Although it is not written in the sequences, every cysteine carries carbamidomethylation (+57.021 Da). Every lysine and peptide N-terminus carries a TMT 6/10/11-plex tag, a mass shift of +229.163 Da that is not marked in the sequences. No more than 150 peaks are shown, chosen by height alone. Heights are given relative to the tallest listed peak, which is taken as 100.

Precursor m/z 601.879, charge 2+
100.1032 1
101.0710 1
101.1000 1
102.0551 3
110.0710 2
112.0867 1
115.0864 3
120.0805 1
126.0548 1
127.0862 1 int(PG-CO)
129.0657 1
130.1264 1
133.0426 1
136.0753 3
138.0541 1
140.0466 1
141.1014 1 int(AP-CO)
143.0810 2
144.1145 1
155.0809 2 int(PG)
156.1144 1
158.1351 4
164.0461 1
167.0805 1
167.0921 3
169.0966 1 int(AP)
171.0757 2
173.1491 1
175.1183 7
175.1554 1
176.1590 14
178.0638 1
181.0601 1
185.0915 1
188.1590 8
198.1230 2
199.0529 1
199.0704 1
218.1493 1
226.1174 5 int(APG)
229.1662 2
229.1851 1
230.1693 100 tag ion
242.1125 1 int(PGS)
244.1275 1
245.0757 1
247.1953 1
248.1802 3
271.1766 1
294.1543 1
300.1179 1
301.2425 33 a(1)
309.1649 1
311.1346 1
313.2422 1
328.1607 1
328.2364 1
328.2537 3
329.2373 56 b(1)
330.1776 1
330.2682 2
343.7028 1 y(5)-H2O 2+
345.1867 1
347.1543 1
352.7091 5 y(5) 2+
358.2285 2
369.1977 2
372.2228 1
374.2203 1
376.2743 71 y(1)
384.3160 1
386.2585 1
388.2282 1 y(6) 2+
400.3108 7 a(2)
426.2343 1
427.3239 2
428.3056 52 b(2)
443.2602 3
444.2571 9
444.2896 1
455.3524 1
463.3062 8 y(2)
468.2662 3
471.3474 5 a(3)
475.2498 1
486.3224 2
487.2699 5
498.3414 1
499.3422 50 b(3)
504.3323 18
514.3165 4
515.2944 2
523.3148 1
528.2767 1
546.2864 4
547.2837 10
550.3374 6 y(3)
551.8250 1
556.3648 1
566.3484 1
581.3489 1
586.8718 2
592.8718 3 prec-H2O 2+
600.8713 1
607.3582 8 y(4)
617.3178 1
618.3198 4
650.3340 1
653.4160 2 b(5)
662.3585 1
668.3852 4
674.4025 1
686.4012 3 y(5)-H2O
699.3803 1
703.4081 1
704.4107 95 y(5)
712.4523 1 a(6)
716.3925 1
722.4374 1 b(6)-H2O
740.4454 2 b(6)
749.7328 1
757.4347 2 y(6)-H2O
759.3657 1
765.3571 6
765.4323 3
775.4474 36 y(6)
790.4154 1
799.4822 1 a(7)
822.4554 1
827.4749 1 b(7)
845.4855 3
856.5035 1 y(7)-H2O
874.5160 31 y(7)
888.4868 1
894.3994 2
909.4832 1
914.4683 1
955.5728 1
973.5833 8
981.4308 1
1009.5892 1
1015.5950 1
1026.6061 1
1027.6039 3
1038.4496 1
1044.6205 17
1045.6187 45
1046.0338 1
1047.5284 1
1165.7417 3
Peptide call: VVAPGSSK - 99%
Modified residues: only the fixed ones
Elemental formula: C48[13C]8H97N11[15N]2O15
Bond coverage: 7 of 7
Organism: Nematostella vectensis
Neutral mass: 1201.743 Da

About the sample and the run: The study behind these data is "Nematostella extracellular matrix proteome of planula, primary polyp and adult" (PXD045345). The sample comes from Nematostella vectensis. Conditions of this sample: material: decellularized mesoglea (extracellular matrix). Protein digestion was performed with trypsin. Spectra were acquired on Q Exactive.